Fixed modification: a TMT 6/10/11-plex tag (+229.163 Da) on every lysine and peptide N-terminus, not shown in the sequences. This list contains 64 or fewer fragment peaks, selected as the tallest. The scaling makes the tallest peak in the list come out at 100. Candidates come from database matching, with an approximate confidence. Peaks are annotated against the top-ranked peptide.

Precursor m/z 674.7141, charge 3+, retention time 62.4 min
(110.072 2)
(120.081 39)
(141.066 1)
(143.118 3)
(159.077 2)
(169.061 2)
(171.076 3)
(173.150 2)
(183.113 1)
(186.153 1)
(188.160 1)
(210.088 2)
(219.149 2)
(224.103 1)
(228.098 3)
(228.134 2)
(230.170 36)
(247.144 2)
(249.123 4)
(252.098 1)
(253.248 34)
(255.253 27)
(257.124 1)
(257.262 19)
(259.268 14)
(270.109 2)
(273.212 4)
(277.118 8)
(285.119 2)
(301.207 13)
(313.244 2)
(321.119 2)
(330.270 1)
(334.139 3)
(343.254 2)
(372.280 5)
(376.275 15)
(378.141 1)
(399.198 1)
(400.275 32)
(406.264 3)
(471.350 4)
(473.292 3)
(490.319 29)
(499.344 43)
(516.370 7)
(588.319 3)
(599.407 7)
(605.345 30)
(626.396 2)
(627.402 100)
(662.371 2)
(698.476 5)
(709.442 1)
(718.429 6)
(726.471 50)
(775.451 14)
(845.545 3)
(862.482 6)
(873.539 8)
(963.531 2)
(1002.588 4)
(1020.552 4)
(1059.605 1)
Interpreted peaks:
376.275: y1
490.319: y2
605.345: y3
718.429: y4
775.451: y5
862.482: y6
963.531: y7
1020.552: y8
301.207: b1
400.275: b2
499.344: b3
627.402: b4
726.471: b5
873.539: b6
1002.588: b7
1059.605: b8
473.292: y2-NH3
588.319: y3-NH3
709.442: b5-NH3
273.212: a1
372.280: a2
471.350: a3
599.407: a4
698.476: a5
845.545: a6
141.066: int(GT-H2O)
159.077: int(GT)
219.149: int(VF-CO)
228.134: int(VQ)
247.144: int(VF)
249.123: int(FE-CO)
277.118: int(FE)
334.139: int(FEG)
120.081: Imm-F
230.170: cleaved tag
Suggested sequence: AVVQVFEGTSGIDNK (firm)
Molecular formula: C84[13C]8H150N20[15N]2O28
Calculated mass: 2021.1199 Da
Precursor mass error: +0.3 ppm
Share of listed intensity explained: 77%
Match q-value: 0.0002
Measured neutral mass: 2021.120 Da

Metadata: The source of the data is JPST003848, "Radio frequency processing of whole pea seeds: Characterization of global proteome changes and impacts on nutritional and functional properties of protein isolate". Species sampled: Lathyrus oleraceus subsp. oleraceus. Recorded for this sample: material: seed protein isolate. Cleaved with trypsin. The data come from Q Exactive.